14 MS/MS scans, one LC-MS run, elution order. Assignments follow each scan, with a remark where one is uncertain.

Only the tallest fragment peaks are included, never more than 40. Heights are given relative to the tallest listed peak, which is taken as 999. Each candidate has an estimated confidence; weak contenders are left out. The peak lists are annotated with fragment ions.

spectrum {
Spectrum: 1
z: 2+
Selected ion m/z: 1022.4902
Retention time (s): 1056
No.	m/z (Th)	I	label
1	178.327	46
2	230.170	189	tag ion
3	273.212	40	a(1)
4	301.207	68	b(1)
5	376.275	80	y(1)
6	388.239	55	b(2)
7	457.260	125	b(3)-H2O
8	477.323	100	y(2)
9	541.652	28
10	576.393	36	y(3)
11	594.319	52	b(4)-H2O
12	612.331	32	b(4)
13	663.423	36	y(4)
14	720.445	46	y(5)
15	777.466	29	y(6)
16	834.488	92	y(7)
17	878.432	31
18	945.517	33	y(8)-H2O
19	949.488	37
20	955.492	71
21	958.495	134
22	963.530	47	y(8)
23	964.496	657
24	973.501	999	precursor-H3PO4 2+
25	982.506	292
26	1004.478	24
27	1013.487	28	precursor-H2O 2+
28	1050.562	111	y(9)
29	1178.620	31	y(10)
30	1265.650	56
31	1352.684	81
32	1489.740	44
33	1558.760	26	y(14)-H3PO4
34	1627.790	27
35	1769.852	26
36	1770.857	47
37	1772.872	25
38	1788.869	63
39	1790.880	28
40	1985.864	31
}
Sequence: (+229.16)-ASSHSS(+79.97)QSQ(+0.98)GGGSVTK(+229.16) (90%)

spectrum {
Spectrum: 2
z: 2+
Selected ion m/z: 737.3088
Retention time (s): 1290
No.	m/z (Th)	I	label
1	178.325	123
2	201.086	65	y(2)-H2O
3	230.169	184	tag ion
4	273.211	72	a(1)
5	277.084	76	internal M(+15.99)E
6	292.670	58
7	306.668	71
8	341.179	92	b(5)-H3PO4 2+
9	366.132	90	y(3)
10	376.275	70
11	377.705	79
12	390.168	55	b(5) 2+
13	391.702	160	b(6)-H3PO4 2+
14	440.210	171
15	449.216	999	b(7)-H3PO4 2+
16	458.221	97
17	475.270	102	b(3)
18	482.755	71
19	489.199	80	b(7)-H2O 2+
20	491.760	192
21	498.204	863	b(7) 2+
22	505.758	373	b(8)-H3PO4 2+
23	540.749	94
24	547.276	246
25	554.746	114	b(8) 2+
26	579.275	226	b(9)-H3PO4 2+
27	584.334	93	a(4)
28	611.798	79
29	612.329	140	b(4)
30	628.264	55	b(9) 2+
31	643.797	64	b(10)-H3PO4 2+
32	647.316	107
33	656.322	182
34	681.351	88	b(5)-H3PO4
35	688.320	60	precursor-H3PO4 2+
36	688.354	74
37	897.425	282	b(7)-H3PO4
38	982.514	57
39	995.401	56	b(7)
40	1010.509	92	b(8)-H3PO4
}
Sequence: (+229.16)-ASSHS(+79.97)TDLM(+15.99)EA (98%)

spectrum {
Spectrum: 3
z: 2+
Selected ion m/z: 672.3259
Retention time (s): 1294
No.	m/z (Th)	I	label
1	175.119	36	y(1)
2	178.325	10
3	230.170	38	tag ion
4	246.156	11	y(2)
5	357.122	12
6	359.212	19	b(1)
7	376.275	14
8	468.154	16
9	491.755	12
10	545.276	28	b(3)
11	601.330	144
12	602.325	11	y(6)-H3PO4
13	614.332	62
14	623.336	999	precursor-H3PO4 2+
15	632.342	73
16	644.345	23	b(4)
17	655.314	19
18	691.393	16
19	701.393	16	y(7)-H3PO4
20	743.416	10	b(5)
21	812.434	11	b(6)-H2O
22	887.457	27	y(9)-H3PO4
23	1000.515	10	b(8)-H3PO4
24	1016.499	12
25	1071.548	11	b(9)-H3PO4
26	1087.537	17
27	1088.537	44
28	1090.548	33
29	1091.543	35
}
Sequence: (+229.16)-EGQ(+0.98)VVST(+79.97)SAR (85%)

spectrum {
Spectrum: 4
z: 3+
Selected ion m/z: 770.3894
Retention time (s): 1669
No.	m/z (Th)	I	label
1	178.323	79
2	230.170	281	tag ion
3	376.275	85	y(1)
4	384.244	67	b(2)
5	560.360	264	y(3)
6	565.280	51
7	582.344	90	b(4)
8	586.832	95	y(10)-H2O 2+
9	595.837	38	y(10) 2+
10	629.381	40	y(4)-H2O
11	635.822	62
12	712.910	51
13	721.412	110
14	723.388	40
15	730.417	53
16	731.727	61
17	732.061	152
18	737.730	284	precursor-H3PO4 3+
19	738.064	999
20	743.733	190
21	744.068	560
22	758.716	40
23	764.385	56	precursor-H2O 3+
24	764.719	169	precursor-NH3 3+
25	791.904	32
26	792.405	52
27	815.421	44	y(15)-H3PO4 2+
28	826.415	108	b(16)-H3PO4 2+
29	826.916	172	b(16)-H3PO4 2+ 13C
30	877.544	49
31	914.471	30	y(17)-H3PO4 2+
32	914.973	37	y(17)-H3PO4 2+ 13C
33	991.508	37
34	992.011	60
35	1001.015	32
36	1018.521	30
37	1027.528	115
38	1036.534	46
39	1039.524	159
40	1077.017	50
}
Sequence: (+229.16)-PGPTPSGT(+79.97)N(+0.98)VGSSGRSPSK(+229.16) (60%); (+229.16)-PGPTPSGTNVGSSGRS(+79.97)PSK(+229.16) as its M+1 isotope (15%)

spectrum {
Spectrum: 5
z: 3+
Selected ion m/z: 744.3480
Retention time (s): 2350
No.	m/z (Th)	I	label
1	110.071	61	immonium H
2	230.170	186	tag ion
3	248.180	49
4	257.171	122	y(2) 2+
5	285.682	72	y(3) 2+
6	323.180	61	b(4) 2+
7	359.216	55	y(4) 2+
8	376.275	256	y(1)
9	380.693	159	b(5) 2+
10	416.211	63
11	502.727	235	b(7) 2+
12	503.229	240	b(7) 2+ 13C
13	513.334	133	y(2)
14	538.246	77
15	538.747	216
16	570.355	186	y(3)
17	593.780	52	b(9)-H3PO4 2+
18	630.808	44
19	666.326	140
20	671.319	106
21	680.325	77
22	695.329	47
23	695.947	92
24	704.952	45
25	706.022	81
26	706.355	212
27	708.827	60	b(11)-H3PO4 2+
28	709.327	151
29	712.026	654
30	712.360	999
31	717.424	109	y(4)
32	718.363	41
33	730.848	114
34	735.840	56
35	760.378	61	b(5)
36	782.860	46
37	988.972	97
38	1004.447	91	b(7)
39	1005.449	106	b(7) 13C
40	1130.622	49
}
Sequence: (+229.16)-SRGDDEDIS(+79.97)TEFGHK(+229.16) (95%); (+229.16)-SRGDDEDIST(+79.97)EFGHK(+229.16) (5%)
These differ only in where the modification sits.

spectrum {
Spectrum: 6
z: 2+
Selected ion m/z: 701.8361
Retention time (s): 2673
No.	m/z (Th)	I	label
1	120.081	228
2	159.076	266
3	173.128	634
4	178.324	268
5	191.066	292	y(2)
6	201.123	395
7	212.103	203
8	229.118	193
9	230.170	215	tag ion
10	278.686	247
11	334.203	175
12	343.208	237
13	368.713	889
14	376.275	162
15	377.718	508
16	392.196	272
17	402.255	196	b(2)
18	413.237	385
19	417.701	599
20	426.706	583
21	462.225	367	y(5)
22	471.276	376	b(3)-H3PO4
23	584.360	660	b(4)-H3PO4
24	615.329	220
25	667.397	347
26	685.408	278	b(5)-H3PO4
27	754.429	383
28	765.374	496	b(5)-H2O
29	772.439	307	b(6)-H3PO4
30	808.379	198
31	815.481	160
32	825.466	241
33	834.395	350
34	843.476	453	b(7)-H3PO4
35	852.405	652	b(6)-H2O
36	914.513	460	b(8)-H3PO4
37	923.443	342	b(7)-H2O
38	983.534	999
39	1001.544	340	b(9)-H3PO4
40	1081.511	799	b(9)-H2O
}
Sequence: (+229.16)-TAS(+79.97)LTSAASIDG (99%)

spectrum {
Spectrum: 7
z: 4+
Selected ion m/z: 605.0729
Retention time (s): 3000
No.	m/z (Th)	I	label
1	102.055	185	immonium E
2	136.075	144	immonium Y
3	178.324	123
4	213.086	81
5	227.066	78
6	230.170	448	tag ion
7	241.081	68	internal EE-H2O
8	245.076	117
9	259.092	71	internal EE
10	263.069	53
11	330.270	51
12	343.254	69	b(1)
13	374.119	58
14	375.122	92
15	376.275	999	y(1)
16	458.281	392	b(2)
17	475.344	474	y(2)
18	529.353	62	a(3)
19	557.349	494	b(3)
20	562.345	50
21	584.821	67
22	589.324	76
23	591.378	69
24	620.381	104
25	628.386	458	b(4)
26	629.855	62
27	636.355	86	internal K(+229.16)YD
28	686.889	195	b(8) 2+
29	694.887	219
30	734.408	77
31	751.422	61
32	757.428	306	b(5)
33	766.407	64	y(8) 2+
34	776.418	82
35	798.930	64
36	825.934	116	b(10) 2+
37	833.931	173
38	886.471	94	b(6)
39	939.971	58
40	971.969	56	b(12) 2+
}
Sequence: (+229.16)-IDVAEEEK(+229.16)YDM(+31.99)EVK(+229.16) (90%)

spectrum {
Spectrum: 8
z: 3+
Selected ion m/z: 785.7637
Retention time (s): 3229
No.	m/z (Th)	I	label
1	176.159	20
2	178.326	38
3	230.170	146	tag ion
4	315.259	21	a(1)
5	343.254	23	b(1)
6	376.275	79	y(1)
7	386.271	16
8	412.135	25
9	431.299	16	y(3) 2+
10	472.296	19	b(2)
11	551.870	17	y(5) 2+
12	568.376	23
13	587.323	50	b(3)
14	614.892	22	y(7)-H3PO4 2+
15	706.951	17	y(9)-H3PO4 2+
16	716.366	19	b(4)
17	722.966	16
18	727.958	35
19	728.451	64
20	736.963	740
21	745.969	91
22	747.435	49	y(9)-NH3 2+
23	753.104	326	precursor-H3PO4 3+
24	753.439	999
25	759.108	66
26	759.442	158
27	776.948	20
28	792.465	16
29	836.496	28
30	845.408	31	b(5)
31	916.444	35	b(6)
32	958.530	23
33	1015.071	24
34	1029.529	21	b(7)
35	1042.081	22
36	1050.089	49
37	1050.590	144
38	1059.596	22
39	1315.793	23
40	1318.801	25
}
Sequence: (+229.16)-IEDEQ(+0.98)ALGS(+79.97)QLQK(+229.16)K(+229.16) (90%)

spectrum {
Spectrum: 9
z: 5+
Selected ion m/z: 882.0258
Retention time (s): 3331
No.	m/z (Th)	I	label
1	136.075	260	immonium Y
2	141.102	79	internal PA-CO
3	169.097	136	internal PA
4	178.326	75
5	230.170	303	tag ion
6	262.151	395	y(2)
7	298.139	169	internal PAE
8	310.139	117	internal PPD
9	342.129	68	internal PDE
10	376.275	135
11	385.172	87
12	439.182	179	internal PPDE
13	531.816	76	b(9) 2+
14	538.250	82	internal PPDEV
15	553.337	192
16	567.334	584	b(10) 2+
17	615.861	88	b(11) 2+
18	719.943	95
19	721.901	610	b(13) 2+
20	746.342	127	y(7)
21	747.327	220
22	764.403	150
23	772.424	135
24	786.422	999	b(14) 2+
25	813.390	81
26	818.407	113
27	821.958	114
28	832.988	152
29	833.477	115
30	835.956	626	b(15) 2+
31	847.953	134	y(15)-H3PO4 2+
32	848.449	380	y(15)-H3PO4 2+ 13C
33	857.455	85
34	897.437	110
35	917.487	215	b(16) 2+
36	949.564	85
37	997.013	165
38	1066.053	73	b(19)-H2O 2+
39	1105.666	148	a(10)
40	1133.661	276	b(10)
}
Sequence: (+229.16)-GPARPSLPGAPPDEVYLSDS(+79.97)PAEPAPVK(+229.16)TGS(+79.97)PSQGDSR as its M+1 isotope (35%); (+229.16)-GPARPSLPGAPPDEVYLS(+79.97)DSPAEPAPVK(+229.16)TGS(+79.97)PSQGDSR as its M+1 isotope (30%); (+229.16)-GPARPSLPGAPPDEVYLS(+79.97)DSPAEPAPVK(+229.16)T(+79.97)GSPSQ(+0.98)GDSR (15%)

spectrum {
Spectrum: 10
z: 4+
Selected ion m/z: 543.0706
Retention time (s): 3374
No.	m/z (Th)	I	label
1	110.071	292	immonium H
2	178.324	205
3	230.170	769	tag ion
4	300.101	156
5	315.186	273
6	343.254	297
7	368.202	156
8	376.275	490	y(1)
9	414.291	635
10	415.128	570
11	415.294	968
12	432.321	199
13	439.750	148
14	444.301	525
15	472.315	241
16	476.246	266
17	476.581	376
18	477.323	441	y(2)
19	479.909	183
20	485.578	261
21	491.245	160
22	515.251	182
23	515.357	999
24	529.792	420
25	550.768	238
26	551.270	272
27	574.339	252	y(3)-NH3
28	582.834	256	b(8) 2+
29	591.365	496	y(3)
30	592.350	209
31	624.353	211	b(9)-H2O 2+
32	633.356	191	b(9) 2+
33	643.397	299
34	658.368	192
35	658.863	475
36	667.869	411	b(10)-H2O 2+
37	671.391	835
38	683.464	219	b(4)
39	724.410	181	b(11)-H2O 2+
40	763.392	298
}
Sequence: (+229.16)-VQLLHTQ(+0.98)NTSLINTK(+229.16) (40%); (+229.16)-VQLLHTQN(+0.98)TSLINTK(+229.16) (40%)
These differ only in where the modification sits.

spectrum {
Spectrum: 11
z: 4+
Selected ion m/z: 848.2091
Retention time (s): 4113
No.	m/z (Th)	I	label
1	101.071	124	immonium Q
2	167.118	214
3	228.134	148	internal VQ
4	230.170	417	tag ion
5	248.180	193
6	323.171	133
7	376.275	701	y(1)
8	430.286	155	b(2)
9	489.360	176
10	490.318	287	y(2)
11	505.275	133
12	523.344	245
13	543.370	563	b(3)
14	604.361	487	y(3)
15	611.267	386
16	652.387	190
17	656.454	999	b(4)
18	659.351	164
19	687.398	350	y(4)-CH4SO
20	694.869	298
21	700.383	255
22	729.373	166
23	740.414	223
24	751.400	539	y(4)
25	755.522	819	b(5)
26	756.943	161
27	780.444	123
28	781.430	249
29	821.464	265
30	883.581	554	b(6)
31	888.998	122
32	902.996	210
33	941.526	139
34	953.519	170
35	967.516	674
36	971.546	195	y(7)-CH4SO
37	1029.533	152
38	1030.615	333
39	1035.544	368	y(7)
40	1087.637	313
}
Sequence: (+229.16)-SLLIVQMGPQEENLMIQSIGNIM(+15.99)NNK(+229.16) as its M+1 isotope (75%); (+229.16)-SLLIVQM(+15.99)GPQEENLMIQSIGNIMNNK(+229.16) as its M+1 isotope (5%)
These differ only in where the modification sits.

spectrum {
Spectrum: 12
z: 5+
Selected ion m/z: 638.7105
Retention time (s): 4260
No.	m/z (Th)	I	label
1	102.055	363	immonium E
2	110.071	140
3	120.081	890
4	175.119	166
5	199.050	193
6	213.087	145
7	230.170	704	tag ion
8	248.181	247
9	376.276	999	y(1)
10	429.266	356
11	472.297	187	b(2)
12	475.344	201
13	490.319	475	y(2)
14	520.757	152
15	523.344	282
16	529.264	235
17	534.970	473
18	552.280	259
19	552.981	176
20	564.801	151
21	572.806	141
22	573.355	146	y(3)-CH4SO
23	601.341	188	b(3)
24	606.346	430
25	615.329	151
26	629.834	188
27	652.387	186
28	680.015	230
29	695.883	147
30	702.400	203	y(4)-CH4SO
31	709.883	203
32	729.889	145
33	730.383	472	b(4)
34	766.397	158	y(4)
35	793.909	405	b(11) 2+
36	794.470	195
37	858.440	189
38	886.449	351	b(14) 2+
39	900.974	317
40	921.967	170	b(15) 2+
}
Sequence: (+229.16)-ELEEISERLEEAGGATS(+79.97)AQIEM(+15.99)NK(+229.16) as its M+1 isotope (60%); (+229.16)-ELEEISERLEEAGGAT(+79.97)SAQIEM(+15.99)NK(+229.16) as its M+1 isotope (20%); (+229.16)-ELEEISERLEEAGGAT(+79.97)SAQ(+0.98)IEM(+15.99)NK(+229.16) (5%)

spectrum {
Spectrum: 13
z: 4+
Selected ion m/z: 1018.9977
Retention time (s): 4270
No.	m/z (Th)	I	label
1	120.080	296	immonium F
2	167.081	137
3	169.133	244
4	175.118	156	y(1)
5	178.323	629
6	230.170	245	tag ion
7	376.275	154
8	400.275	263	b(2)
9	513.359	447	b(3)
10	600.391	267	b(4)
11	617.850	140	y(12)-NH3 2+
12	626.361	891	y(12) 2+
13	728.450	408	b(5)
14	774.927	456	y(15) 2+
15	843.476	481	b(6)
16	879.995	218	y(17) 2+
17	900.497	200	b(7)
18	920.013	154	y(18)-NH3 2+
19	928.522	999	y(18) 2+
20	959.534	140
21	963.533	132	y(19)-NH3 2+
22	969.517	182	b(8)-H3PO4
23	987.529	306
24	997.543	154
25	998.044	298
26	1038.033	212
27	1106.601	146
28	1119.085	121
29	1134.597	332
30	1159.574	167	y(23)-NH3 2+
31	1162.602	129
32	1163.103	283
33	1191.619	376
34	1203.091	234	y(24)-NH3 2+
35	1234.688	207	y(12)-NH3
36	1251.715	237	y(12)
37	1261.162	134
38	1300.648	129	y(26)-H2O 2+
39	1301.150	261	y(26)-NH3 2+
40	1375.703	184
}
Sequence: (+229.16)-GLLSQN(+0.98)GS(+79.97)FGPSPVSGGEC(+45.99)SPPLPAEPPGRPLSATLSR (90%)

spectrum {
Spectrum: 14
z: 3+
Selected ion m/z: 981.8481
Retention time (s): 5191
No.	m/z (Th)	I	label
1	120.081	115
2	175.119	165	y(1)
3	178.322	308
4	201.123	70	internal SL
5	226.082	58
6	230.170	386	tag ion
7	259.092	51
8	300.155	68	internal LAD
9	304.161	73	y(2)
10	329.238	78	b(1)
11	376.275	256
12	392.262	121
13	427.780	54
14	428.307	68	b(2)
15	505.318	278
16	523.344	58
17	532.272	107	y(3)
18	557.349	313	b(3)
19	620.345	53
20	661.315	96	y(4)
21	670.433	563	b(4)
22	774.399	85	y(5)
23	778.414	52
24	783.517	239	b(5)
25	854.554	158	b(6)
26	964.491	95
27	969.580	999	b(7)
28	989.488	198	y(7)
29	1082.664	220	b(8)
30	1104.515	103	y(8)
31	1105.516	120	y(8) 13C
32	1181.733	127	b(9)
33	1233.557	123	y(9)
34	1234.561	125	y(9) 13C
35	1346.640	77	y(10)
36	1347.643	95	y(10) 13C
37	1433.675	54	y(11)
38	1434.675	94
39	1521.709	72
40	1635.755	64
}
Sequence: (+229.16)-VVELLADIVQNSSLEDSQIEK(+100.02)ER (90%)

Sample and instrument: The specimen is from Mus musculus. The sample: strain: C57BL/6J; material: quadriceps muscle; extract: TiO2 phosphopeptide enrichment (acetyl-lysine flow-through); sex: female; mixed groups: young, aged, aged + Corylin, pooled reference. Digestion was done with trypsin. Instrument used: Orbitrap Fusion Lumos.